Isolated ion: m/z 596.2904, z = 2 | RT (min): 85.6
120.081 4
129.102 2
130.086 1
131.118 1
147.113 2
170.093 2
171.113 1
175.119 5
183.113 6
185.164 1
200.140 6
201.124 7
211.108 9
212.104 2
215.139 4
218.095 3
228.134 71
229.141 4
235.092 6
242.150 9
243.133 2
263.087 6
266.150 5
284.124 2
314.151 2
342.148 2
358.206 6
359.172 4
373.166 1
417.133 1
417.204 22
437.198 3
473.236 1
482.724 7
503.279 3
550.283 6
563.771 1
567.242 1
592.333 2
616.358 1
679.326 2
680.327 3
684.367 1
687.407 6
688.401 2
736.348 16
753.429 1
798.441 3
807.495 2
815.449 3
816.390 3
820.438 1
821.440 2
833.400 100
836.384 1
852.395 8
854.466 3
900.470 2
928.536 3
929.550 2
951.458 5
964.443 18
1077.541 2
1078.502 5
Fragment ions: 175.119 y_1 +R, 437.198 y_3 +C(mmts)I, 550.283 y_4 +L, 679.326 y_5 +E, 736.348 y_6 +G, 833.400 y_7 +P, 417.204 y_7²⁺, 964.443 y_8 +M, 482.724 y_8²⁺, 228.134 b_2 +LN, 359.172 b_3 +M, 211.108 b_2-NH3, 342.148 b_3-NH3, 200.140 a_2, 215.139 int(EL-CO), 235.092 int(LC(mmts)-CO), 243.133 int(EL), 263.087 int(LC(mmts)), 284.124 int(PGE)
Hits:
  LNMPGELC(mmts)IR, very strong
Formula: C49H86N14O14S3; Monoisotopic mass: 1190.5610 Da; Bond coverage: 7 of 9; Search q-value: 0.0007; Neutral mass: 1190.566 Da

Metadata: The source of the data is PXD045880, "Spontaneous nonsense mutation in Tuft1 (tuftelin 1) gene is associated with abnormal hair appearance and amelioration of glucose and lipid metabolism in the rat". The biological material was derived from Rattus norvegicus. Recorded for this sample: strain: BXH6 recombinant inbred; material: liver; genotype: Tuft1 nonsense mutant. The digestion used trypsin. Spectra were recorded on Orbitrap Exploris 480 using HCD fragmentation.